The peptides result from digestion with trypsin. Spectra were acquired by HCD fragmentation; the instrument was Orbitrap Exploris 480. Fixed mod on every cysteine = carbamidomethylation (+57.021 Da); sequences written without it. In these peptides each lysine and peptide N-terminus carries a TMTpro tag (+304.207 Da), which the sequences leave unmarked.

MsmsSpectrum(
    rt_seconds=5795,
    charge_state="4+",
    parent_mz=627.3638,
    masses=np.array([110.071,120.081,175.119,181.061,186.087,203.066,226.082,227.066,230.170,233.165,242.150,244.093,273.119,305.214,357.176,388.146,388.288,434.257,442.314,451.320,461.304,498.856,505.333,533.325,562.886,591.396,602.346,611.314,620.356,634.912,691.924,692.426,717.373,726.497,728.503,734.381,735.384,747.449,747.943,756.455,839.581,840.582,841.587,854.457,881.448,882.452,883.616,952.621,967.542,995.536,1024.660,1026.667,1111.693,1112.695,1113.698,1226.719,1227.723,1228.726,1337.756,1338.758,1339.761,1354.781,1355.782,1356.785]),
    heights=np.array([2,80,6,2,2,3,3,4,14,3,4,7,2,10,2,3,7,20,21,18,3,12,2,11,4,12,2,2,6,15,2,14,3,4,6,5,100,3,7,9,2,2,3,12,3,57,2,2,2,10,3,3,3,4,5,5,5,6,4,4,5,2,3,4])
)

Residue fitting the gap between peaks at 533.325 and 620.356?
The residue mass of serine (S) is 87.032, which matches the gap of 87.031.

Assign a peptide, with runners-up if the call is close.
1) EVSDFIQDSGQIKK - secure, 99%

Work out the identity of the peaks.
  735.384 b4
  120.081 immonium F
  882.452 b5
  442.314 y2++
  434.257 b1
  451.320 y1
  634.912 y6++
  692.426 y7++
  498.856 y3++
  854.457 a5
  591.396 y5++
  533.325 b2
  995.536 b6
  305.214 tag ion
  756.455 y8++
  747.943 y8-NH3++
  244.093 internal-QD
  620.356 b3
  242.150 internal-IQ
  562.886 y4++
  203.066 internal-SD
  717.373 b4-H2O
  388.146 internal-QDSG
  747.449 y8-H2O++
  186.087 internal-GQ
  357.176 internal-IQD
  273.119 internal-SGQ
  602.346 b3-H2O
  883.616 y2
  505.333 a2
  967.542 a6